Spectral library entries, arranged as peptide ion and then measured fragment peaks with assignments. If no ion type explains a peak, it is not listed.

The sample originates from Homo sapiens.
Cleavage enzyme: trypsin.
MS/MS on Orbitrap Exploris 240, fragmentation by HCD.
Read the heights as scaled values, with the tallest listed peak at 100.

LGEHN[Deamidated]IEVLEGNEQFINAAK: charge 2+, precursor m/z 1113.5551
- 1823.8997 <18> b16
- 1710.7889 <22> b15
- 1563.7504 <14> b14
- 1435.6649 <24> b13
- 1432.7446 <39> y13
- 1333.6644 <100> y12
- 1306.6379 <14> b12
- 1220.5881 <67> y11
- 1135.5581 <56> b10
- 1105.0430 <80> prec-NH3++
- 1104.5479 <34> prec-H2O++
- 1091.5491 <95> y10
- 1006.5135 <51> b9
- 1005.4862 <32> b18++ isotope
- 1004.9844 <23> b18++
- 963.9818 <23> y17++
- 893.4353 <89> b8
- 855.9101 <12> b15++
- 794.3644 <68> b7
- 791.4434 <14> y7
- 663.3829 <30> y6
- 516.3139 <38> y5
- 437.2139 <52> b4
- 409.2181 <26> a4
- 403.2282 <92> y4
- 386.2028 <20> y4-NH3
- 289.1866 <29> y3
- 218.1495 <28> y2
- 147.1126 <22> y1
- 129.1017 <13> y1-H2O
Certainty: probable